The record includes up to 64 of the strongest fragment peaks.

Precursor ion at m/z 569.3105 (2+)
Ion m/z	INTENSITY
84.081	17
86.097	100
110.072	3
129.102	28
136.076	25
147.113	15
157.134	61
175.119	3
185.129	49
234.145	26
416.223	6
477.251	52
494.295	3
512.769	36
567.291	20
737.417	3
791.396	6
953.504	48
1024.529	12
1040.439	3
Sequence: LASEDKFISK - 99%
PTMs: none
Molecular formula: C51H84N12O17
Calculated monoisotopic mass: 1136.6077 Da
Precursor error: -1.1 ppm
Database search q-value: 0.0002
Protein match: DNA-directed RNA polymerase subunit beta' (rpoC, Q88QP1)
Protein positions: 1292-1301
Order not fixed by the main ion series: S3-E4, D5-K6
Labelled peaks: imm. L/I = 86.097, a2 = 157.134, y8^2 = 477.251, b2 = 185.129, y8 = 953.504, y9^2 = 512.769, y1-18 = 129.102, y2 = 234.145, imm. K-17 = 84.081, y1 = 147.113, y9 = 1024.529, b7 = 791.396, y6 = 737.417, y4 = 494.295

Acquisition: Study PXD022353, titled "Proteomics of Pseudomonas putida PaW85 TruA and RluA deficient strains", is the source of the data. The biological source of the sample is Pseudomonas putida KT2440. Sample conditions: strain: PaW85 (KT2440 isogenic); material: whole cells; genotype: wild type; medium: M9 glucose + casamino acids; time: mid-log phase. The enzyme used for digestion was trypsin. Mass spectrometer: LTQ Orbitrap XL.